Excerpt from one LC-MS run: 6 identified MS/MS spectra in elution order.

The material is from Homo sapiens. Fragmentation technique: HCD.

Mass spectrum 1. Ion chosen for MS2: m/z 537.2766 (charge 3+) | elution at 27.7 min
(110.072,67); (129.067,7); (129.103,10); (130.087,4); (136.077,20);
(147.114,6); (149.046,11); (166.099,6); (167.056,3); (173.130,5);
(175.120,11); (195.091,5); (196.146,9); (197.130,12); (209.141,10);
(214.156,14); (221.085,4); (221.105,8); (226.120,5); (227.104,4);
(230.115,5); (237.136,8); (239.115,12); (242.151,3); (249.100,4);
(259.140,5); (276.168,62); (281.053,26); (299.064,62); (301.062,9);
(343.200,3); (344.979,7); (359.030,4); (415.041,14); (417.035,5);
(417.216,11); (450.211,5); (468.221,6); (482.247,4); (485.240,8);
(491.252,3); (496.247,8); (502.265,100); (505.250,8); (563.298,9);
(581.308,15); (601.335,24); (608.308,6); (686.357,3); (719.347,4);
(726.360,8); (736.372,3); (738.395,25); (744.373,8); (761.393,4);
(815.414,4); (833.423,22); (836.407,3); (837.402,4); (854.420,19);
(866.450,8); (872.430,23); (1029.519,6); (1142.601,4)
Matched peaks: y1 (175.120), y2 (276.168), y4 (502.265), y5 (601.335), y6 (738.395), y7 (866.450), y8 (1029.519), y9 (1142.601), y11^2 (686.357), b2 (239.115), b4 (468.221), b5 (581.308), b6 (744.373), b7 (872.430), b8^2 (505.250), y2-17 (259.140), y4-17 (485.240), b2-18 (221.105), b4-18 (450.211), b5-18 (563.298), b6-18 (726.360), b7-18 (854.420), b8-18^2 (496.247), int(VP) (197.130), int(HV-28) (209.141), int(QL-28) (214.156), int(PE) (227.104), int(TQ) (230.115), int(HV) (237.136), int(QL) (242.151), int(TQL) (343.200), imm H (110.072), imm Y (136.077)
ID: HTTQLYQHVPETR (confidence 99%)

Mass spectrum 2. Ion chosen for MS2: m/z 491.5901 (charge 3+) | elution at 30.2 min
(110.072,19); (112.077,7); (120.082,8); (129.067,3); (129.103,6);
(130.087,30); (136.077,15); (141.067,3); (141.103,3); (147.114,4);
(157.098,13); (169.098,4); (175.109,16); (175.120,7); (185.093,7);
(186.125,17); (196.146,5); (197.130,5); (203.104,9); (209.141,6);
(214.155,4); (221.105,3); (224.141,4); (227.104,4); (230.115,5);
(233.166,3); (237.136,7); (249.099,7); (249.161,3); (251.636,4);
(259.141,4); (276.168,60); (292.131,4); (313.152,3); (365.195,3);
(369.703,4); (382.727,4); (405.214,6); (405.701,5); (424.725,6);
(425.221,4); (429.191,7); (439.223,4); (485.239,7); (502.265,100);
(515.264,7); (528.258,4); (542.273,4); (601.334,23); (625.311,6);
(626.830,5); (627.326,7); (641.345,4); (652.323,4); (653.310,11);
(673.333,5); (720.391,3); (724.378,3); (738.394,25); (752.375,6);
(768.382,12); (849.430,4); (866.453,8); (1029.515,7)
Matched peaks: y1 (175.120), y2 (276.168), y3 (405.214), y4 (502.265), y4^2 (251.636), y5 (601.334), y6 (738.394), y6^2 (369.703), y7 (866.453), y8 (1029.515), y8^2 (515.264), b2 (203.104), y2-17 (259.141), y4-17 (485.239), y7-17 (849.430), y7-18^2 (424.725), y7-17^2 (425.221), y10-18^2 (626.830), y10-17^2 (627.326), b2-18 (185.093), b3-18 (313.152), a2 (175.109), int(VP) (197.130), int(HV-28) (209.141), int(PE) (227.104), int(TQ) (230.115), int(HV) (237.136), int(YQ) (292.131), int(QHV) (365.195), int(YQH) (429.191), int(YQHV) (528.258), int(LYQH) (542.273), imm H (110.072), imm Y (136.077)
ID: TTQLYQHVPETR (confidence 99%)

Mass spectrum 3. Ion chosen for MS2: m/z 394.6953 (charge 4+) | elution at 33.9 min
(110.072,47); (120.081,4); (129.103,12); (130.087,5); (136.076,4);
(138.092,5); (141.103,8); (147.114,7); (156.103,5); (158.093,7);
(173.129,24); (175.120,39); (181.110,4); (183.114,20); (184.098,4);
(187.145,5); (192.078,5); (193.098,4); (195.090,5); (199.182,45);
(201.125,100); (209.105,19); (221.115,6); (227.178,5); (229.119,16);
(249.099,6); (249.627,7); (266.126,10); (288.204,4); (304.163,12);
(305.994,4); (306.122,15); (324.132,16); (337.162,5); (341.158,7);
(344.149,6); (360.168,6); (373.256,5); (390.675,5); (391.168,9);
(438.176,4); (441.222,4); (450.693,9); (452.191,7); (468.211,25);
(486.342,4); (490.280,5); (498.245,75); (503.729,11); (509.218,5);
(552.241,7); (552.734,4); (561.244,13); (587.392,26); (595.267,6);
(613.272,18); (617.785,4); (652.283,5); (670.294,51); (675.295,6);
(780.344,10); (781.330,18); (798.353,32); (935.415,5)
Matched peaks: y1 (175.120), y2 (304.163), y3 (441.222), y3^2 (221.115), y4 (498.245), y4^2 (249.627), y5 (613.272), y6 (670.294), y7 (798.353), y8 (935.415), y8^2 (468.211), y9^2 (503.729), y10^2 (561.244), y11^2 (617.785), y12^2 (675.295), b2 (227.178), y1-17 (158.093), y5-18 (595.267), y6-18 (652.283), y7-18 (780.344), y7-17 (781.330), y7-18^2 (390.675), y7-17^2 (391.168), y10-18^2 (552.241), y10-17^2 (552.734), a2 (199.182), int(AH-28) (181.110), int(GH) (195.090), int(ID-28) (201.125), int(AH) (209.105), int(ID) (229.119), int(HQ) (266.126), int(DAH) (324.132), int(AHQ) (337.162), int(DLD) (344.149), int(HQGN(+0.98)) (438.176), int(DAHQ) (452.191), imm H (110.072)
ID: IIDLDAHQGN(+0.98)GHER (confidence 99%)

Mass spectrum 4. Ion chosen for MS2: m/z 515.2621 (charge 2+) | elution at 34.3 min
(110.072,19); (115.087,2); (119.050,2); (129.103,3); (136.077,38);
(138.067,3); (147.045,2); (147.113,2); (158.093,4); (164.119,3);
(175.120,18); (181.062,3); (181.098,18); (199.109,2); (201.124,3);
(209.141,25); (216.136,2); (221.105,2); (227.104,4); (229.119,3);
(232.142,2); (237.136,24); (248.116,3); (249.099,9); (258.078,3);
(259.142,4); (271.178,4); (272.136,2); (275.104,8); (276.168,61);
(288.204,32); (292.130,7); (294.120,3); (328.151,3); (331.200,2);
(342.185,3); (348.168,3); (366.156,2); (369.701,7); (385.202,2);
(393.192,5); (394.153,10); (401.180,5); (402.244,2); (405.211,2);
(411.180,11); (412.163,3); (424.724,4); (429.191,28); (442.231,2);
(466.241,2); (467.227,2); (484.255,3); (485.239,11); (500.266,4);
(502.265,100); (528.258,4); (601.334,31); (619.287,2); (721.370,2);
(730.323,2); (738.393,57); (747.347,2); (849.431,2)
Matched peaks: y1 (175.120), y2 (276.168), y3 (405.211), y4 (502.265), y5 (601.334), y6 (738.393), y6^2 (369.701), b2 (292.130), b3 (429.191), b4 (528.258), y1-17 (158.093), y2-17 (259.142), y4-18 (484.255), y4-17 (485.239), y6-17 (721.370), y7-17 (849.431), y7-18^2 (424.724), b2-17 (275.104), b3-18 (411.180), b3-17 (412.163), a4 (500.266), int(PE-28) (199.109), int(HV-28) (209.141), int(PE) (227.104), int(HV) (237.136), int(PET) (328.151), imm H (110.072), imm Y (136.077)
ID: YQHVPETR (confidence 99%)

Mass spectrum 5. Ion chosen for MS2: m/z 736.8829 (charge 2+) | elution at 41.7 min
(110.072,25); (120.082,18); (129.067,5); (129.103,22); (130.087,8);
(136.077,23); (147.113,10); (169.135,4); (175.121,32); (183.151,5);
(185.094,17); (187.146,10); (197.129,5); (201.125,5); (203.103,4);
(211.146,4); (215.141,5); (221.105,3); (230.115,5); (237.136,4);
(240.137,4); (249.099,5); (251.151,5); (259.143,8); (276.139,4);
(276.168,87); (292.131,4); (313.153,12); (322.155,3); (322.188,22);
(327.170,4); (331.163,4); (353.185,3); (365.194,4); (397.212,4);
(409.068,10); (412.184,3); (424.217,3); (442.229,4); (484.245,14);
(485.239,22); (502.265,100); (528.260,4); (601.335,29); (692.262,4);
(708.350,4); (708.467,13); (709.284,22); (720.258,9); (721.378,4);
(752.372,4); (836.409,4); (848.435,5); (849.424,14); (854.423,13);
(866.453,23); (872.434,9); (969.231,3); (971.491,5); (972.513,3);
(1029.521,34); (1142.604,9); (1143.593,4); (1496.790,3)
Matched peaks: y1 (175.121), y2 (276.168), y4 (502.265), y5 (601.335), y7 (866.453), y8 (1029.521), y9 (1142.604), b2 (203.103), b3 (331.163), b7 (872.434), b8 (971.491), y2-17 (259.143), y4-17 (485.239), y7-18 (848.435), y7-17 (849.424), b2-18 (185.094), b3-18 (313.153), b7-18 (854.423), int(VP-28) (169.135), int(VP) (197.129), int(TQ) (230.115), int(HV) (237.136), int(YQ) (292.131), int(QHV) (365.194), int(YQHV) (528.260), imm H (110.072), imm Y (136.077)
ID: TTQLYQHVPETR (confidence 99%)

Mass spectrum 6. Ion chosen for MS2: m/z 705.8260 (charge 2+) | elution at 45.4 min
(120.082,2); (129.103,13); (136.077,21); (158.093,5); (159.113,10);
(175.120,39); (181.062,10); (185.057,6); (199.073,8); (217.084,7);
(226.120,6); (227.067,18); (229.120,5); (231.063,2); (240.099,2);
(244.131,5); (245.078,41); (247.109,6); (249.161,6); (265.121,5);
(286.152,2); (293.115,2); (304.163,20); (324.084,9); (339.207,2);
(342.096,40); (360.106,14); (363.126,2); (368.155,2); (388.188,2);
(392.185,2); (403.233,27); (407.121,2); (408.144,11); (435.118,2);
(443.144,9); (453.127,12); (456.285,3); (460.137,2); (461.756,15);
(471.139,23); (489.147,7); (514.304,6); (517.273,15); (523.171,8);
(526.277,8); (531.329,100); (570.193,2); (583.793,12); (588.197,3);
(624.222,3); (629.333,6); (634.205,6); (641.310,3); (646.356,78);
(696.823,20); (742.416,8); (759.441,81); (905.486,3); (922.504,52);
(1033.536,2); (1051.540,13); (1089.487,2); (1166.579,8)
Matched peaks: y1 (175.120), y2 (304.163), y3 (403.233), y4 (531.329), y5 (646.356), y6 (759.441), y7 (922.504), y7^2 (461.756), y8 (1051.540), y8^2 (526.277), y9 (1166.579), y9^2 (583.793), y10^2 (641.310), b2 (245.078), b3 (360.106), b4 (489.147), y1-17 (158.093), y2-18 (286.152), y4-17 (514.304), y5-17 (629.333), y6-17 (742.416), y7-17 (905.486), y8-18 (1033.536), y8-18^2 (517.273), b2-18 (227.067), b3-18 (342.096), b4-18 (471.139), b5-18 (634.205), b9-18 (1089.487), a2 (217.084), precursor-18^2 (696.823), int(LD) (229.120), int(DD) (231.063), int(DK) (244.131), int(EY-28) (265.121), int(EY) (293.115), int(YLD) (392.185), int(DEY) (408.144), int(LDKV) (456.285), int(DDEY) (523.171), imm Y (136.077)
ID: EDDEYLDKVER (confidence 99%)